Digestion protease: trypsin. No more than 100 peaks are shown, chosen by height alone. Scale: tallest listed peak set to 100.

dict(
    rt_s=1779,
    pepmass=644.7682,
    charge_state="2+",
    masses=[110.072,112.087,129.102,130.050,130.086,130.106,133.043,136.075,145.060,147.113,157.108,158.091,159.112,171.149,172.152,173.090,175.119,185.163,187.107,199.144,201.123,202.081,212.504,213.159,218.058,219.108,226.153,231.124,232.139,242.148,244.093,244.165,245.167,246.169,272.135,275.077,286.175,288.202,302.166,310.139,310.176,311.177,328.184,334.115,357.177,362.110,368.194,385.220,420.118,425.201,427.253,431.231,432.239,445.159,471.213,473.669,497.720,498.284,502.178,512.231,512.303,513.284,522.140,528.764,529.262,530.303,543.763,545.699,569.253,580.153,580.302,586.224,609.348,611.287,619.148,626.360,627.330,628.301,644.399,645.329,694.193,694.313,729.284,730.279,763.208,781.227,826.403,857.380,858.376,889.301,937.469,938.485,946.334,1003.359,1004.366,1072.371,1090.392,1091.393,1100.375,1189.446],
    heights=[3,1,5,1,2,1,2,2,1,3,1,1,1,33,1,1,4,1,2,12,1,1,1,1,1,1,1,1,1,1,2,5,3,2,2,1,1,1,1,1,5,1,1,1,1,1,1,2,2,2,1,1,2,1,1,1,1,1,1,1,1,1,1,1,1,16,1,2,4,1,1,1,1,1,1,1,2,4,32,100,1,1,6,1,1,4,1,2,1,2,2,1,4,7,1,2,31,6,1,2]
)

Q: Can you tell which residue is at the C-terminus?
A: Lysine, K.

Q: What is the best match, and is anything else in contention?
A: VVSGGC[Carbamidomethyl]C[Carbamidomethyl]GSDYK, almost certain

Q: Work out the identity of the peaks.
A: 129.102 = y1-H2O+, 130.086 = y1-NH3+, 130.106 = y1-H2O+ isotope, 133.043 = immonium C(cam), 136.075 = immonium Y, 145.060 = int SG, 147.113 = y1+, 159.112 = int VS-CO, 171.149 = a2+, 172.152 = a2+ isotope, 187.107 = int VS, 199.144 = b2+, 202.081 = int SGG, 218.058 = int GC[Carbamidomethyl], 275.077 = int GGC[Carbamidomethyl], 286.175 = b3+, 310.176 = y2+, 311.177 = y2+ isotope, 362.110 = int SGGC[Carbamidomethyl], 420.118 = int C[Carbamidomethyl]GSD, 425.201 = y3+, 445.159 = y7++, 473.669 = y8++, 502.178 = y9++, 512.231 = y4+, 545.699 = y10++, 569.253 = y5+, 586.224 = y11-H2O++, 729.284 = y6+, 889.301 = y7+, 946.334 = y8+, 1003.359 = y9+, 1004.366 = y9+ isotope, 1072.371 = y10-H2O+, 1090.392 = y10+, 1091.393 = y10+ isotope, 1189.446 = y11+

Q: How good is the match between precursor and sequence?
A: Theoretical m/z 644.7685; mass error -0.4 ppm.

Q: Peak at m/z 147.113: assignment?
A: mz=147.113; ion=y1+; description=the last residue (K), charge 1+